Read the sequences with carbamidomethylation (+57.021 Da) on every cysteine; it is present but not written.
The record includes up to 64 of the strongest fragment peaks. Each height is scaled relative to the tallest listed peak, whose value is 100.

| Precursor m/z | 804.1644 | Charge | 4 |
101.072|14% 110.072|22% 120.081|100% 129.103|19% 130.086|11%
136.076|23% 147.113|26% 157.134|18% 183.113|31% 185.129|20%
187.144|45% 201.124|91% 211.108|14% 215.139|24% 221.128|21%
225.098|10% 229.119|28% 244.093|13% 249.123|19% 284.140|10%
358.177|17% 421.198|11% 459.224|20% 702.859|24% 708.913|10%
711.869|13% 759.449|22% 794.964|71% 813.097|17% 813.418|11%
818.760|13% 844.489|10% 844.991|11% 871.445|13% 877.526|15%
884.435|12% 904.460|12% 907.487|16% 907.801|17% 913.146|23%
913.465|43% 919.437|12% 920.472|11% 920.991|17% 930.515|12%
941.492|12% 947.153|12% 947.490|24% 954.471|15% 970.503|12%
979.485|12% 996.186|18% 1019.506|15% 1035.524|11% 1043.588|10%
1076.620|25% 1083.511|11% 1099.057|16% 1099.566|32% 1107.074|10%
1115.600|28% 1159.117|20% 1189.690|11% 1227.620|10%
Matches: {"EVFTPWHSPSEDNVATNLIYQQVVRGVK": "high"}
Mods: none | Error: +0.9 ppm | Bonds covered: 12 of 27 | Protein match: Unconventional myosin-VIIa (MYO7A, Q13402) | Location: 1349-1376 | Organism: Homo sapiens | Residues the ladder does not order: E1-V2, F3-T4, P5-W6, P9-N13, N17-L18, Y20-V27
Matched peaks: 101.07 is imm(Q) | 110.07 is imm(H) | 120.08 is imm(F) | 129.10 is y1-H2O | 130.09 is y1-NH3 | 136.08 is imm(Y) | 147.11 is y1 | 201.12 is a2 | 211.11 is b2-H2O | 221.13 is internal FT-CO | 225.10 is internal HS | 229.12 is b2 | 249.12 is internal FT | 284.14 is internal PW | 358.18 is b3-H2O | 421.20 is internal PWH | 459.22 is b4-H2O | 708.91 is y12++ | 759.45 is y13++ | 794.96 is y14++ | 818.76 is y22+++ | 844.49 is y15++ | 844.99 is y15++ isotope | 913.15 is y24+++ | 1076.62 is y9 | 1107.07 is y20-NH3++ | 1115.60 is y20++ | 1159.12 is y21++ | 1189.69 is y10 | 1227.62 is y22++

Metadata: The sample is from Homo sapiens. Conditions of this sample: method: Q Exactive, LC-MS/MS. Digest: trypsin. Note that fragmentation was by HCD.